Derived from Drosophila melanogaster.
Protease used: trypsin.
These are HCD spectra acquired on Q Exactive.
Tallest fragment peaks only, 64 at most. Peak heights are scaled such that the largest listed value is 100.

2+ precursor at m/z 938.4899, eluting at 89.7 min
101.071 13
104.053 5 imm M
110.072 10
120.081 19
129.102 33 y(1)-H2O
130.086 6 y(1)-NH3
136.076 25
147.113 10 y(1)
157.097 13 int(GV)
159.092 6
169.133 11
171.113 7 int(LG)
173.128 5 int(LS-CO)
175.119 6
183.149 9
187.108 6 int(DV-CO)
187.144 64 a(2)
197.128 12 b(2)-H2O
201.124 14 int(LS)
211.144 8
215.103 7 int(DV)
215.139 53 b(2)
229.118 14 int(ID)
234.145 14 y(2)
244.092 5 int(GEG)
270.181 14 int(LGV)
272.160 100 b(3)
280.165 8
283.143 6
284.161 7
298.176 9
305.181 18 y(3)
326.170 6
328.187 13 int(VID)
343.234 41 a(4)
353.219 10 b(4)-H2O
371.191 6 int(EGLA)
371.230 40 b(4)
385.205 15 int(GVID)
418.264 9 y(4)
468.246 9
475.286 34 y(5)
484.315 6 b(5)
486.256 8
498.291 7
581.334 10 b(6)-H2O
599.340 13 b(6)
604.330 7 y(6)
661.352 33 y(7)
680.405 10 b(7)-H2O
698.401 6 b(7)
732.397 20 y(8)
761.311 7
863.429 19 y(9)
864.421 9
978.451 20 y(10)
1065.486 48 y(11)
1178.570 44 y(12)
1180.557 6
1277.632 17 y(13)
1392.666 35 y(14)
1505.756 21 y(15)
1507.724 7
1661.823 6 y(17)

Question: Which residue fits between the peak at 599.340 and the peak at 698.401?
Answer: The gap comes to 99.061. The residue that fits is valine (V), residue mass 99.068.

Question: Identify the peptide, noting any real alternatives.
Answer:
* TLGVIDVLSDMAGEGLASK	secure, 99%

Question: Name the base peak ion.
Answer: The ion at m/z 272.160 is b(3), corresponding to the first 3 residues (TLG), charge 1+.

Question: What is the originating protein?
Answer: Elongator complex protein 6 (Elp6, Q9VFW4), residues 79 to 97; number of other genes with the same peptide: 1.